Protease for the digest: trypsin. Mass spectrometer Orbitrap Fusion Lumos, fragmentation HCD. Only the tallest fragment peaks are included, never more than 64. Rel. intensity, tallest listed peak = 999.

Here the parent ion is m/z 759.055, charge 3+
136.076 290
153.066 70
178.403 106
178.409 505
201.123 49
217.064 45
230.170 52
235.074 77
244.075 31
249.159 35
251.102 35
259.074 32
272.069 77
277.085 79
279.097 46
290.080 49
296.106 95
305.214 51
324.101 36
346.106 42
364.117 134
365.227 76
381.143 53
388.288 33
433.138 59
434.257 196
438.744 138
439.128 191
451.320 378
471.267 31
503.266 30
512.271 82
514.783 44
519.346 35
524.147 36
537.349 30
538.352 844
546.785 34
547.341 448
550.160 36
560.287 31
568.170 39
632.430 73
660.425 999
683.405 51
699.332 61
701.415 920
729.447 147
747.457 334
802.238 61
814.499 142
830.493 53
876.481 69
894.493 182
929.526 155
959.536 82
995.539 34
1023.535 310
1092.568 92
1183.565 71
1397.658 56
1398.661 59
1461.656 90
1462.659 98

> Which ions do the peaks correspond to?
451.320	y1 +K(tmtpro)
538.352	y2 +S
701.415	y3 +Y
814.499	y4 +I
929.526	y5 +D
434.257	b1 +(tmtpro)-E
547.341	b2 +L
660.425	b3 +I
747.457	b4 +S
894.493	b5 +M(ox)
1023.535	b6 +E
1183.565	b7 +C(cam)
1461.656	b9 +YD
683.405	y3-18
729.447	b4-18
830.493	b5-64
876.481	b5-18
959.536	b6-64
1397.658	b9-64
519.346	a2
632.430	a3
995.539	a6
201.123	internal IS
217.064	internal SM(ox)-18
235.074	internal SM(ox)
251.102	internal YS
259.074	internal M(ox)E-18
272.069	internal EC(cam)-18
277.085	internal M(ox)E
279.097	internal YD
290.080	internal EC(cam)
296.106	internal C(cam)Y-28
324.101	internal C(cam)Y
346.106	internal SM(ox)E-18
364.117	internal SM(ox)E
439.128	internal C(cam)YD
524.147	internal SM(ox)EC(cam)
568.170	internal EC(cam)YD
136.076	imm. Y
305.214	cleaved tag
1398.661	b9-64+i
1462.659	b9+i

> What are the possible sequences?
(tmtpro)-ELISM(ox)EC(cam)YDIYSK(tmtpro) (confidence 99%)

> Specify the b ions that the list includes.
b1, b2, b3, b4, b5, b6, b7 and b9.

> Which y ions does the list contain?
y1, y2, y3, y4 and y5.

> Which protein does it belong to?
Gigaxonin (GAN, Q9H2C0), residues 387 to 399.